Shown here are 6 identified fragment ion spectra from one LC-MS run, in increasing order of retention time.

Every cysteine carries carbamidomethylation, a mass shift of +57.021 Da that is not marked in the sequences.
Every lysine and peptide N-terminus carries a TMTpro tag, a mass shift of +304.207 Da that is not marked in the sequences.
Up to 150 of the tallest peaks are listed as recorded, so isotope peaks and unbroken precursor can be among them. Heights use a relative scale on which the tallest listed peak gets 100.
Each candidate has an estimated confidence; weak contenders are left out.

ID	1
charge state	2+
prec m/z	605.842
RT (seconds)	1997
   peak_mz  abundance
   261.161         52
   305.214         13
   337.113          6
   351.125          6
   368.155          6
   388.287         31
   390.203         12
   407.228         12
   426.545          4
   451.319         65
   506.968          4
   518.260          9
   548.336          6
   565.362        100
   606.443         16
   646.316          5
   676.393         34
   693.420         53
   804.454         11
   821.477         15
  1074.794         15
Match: FLQQTGGR - 0.85
PTMs: only the fixed ones; Molecular formula: C47[13C]7H88N14[15N]2O15; Explained intensity: 53%; Source protein: Coiled-coil domain-containing protein 112 (CCDC112, Q8NEF3); Observed mass: 1209.669 Da
Peak annotations: 565.362 b2; 693.420 b3; 676.393 b3-NH3; 821.477 b4; 305.214 whole tag; 390.203 y4; 804.454 b4-NH3; 518.260 y5; 646.316 y6

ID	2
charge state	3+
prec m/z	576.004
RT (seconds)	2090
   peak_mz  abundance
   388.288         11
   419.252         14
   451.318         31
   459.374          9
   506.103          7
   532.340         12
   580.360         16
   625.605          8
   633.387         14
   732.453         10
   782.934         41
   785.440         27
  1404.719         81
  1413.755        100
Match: NITVREEEK - 0.99
PTMs: only the fixed ones; Molecular formula: C62[13C]14H130N16[15N]4O24; Explained intensity: 26%; Source protein: U5 small nuclear ribonucleoprotein 200 kDa helicase (SNRNP200, O75643); Observed mass: 1724.990 Da
Peak annotations: 451.318 y1; 580.360 y2; 419.252 b1; 633.387 b3; 532.340 b2; 732.453 b4

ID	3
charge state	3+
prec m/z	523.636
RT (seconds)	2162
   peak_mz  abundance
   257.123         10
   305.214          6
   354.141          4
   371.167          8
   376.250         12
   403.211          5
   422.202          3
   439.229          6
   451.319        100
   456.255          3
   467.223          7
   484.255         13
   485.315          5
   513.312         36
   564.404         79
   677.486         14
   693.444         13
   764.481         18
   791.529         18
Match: AHYEAEIK - 0.99
PTMs: only the fixed ones; Molecular formula: C59[13C]14H115N13[15N]4O20; Explained intensity: 76%; Source protein: Glomulin (GLMN, Q92990); Observed mass: 1567.886 Da
Peak annotations: 451.319 y1; 564.404 y2; 513.312 b2; 764.481 y4; 693.444 y3; 376.250 b1; 305.214 whole tag; 485.315 a2; 403.211 b4 2+

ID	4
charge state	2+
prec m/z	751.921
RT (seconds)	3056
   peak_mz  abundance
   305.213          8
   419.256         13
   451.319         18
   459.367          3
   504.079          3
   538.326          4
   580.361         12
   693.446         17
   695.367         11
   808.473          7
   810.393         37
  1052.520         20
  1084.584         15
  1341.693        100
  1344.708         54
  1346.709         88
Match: NFEDLEK - 0.99
PTMs: only the fixed ones; Molecular formula: C55[13C]14H109N11[15N]4O21; Explained intensity: 39%; Source protein: Nexilin (NEXN, Q0ZGT2); Observed mass: 1501.827 Da
Peak annotations: 810.393 b4; 1052.520 b6; 451.319 y1; 693.446 y3; 1084.584 y6; 419.256 b1; 580.361 y2; 695.367 b3; 305.213 whole tag; 808.473 y4; 538.326 a2

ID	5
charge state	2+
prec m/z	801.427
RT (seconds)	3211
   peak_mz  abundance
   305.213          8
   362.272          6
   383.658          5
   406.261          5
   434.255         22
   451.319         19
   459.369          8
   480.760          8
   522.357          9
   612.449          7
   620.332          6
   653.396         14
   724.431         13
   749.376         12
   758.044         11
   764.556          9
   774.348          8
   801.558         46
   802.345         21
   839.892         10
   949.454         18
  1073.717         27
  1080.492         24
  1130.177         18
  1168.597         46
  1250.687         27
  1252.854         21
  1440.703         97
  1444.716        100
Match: EWEEAMAK - 0.99
PTMs: only the fixed ones; Molecular formula: C59[13C]14H114N12[15N]4O21S; Explained intensity: 32%; Source protein: LIM domain only protein 7 (LMO7, Q8WWI1); Observed mass: 1600.839 Da
Peak annotations: 1168.597 y7; 1080.492 b6; 434.255 b1; 451.319 y1; 949.454 b5; 653.396 y3; 724.431 y4; 749.376 b3; 522.357 y2; 305.213 whole tag; 620.332 b2; 406.261 a1

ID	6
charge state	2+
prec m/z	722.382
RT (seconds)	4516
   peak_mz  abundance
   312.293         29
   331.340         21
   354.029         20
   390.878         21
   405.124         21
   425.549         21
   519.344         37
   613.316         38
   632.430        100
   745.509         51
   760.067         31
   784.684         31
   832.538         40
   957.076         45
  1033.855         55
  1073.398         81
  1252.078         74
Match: TLLLSSDDEF - 0.90
PTMs: only the fixed ones; Molecular formula: C58[13C]7H103N11[15N]2O23; Explained intensity: 35%; Source protein: Transmembrane protein 184B (TMEM184B, Q9Y519); Observed mass: 1442.749 Da
Peak annotations: 632.430 b3; 745.509 b4; 832.538 b5; 519.344 b2; 405.124 internal-SSDD

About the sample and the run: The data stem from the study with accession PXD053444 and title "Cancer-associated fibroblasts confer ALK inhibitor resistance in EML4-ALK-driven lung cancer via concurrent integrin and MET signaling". The sample originates from Homo sapiens. Sample conditions: run type: fraction series; extract: whole proteome (no phospho-enrichment); tmt channels: vehicle (DMSO) or ALK inhibitor (AL1), monoculture or coculture with fibroblasts, 4 replicates each; fraction: 11. For digestion, trypsin was used. Tandem mass spectra were obtained on Q Exactive.